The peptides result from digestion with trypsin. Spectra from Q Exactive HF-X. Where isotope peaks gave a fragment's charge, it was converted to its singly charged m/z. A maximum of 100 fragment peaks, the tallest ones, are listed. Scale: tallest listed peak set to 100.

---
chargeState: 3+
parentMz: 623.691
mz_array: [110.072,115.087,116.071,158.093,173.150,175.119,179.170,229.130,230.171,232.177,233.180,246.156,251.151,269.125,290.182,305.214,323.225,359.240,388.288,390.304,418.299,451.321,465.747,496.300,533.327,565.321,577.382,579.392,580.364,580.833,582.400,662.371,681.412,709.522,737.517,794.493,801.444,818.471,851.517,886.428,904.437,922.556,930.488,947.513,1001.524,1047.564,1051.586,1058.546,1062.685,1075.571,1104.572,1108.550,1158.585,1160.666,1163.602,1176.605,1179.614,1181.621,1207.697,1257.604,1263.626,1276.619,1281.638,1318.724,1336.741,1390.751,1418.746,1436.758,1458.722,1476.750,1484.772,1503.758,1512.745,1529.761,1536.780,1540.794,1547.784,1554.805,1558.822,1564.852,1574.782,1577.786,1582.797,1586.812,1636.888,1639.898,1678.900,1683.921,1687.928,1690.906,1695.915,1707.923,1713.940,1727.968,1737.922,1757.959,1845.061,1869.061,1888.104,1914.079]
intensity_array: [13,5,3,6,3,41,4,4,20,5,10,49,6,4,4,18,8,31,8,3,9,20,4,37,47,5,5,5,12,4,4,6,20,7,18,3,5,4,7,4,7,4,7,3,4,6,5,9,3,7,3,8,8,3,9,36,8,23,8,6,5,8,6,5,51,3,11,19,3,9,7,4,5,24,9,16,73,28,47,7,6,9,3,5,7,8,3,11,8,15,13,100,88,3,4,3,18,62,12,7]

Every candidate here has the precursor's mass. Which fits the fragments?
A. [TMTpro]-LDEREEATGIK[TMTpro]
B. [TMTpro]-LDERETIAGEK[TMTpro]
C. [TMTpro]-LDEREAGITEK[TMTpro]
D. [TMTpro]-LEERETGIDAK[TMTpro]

Best fit: C
Matched b and y ion counts: 11 for A, 12 for B, 15 for C and 3 for D.

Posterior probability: 99%
Fragment assignments: 451.32 (y1), 580.36 (y2), 681.41 (y3), 794.49 (y4), 851.52 (y5), 922.56 (y6), 1207.70 (y8), 1336.74 (y9), 418.30 (b1), 533.33 (b2), 662.37 (b3), 818.47 (b4), 947.51 (b5), 1075.57 (b7), 1418.75 (b10), 1318.72 (y9-H2O), 801.44 (b4-NH3), 930.49 (b5-NH3), 465.75 (b5-NH3++), 1001.52 (b6-NH3), 1058.55 (b7-NH3), 390.30 (a1), 1390.75 (a10), 1869.06 (prec), 305.21 (whole tag)